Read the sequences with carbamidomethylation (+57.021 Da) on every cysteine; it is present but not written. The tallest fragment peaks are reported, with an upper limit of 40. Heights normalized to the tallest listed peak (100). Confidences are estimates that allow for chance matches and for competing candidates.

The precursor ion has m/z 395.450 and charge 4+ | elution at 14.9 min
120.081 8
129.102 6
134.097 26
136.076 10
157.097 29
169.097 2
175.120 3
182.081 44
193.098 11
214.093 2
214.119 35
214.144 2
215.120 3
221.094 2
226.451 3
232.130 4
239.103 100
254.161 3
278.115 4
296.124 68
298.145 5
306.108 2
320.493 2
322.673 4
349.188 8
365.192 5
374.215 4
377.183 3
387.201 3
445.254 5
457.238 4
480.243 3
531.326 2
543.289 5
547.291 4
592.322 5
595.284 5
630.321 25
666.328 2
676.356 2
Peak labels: 175.120 = y1 +R, 374.215 = y4 +AAG, 445.254 = y5 +A, 592.322 = y6 +F, 365.192 = y7 2+ +H, 457.238 = y9 2+ +PS, 254.161 = b2 +PR, 595.284 = b5 +PED, 298.145 = b5 2+, 666.328 = b6 +A, 120.081 = imm F
Match: PRPEDAPSHFAAAGR (prob. 0.90)
Matched intensity: 11% | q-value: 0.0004

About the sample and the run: The study examines the function of DivIVA-domain proteins of Mycobacterium smegmatis, here the interaction partners of Msm5083 in lipid biogenesis. Anti-FLAG immunoprecipitates from a strain expressing 3XFLAG-tagged Msm5083 and from a control strain carrying the empty 3XFLAG vector, both grown 12 h, were compared in four biological replicates each. Conditions of this sample: organism: Mycobacterium smegmatis; material: cell lysate immunoprecipitate; treatment: anti-FLAG pull-down; time: 12 h growth. Protease used: trypsin. Mass spectrometer orbitrap, fragmentation HCD.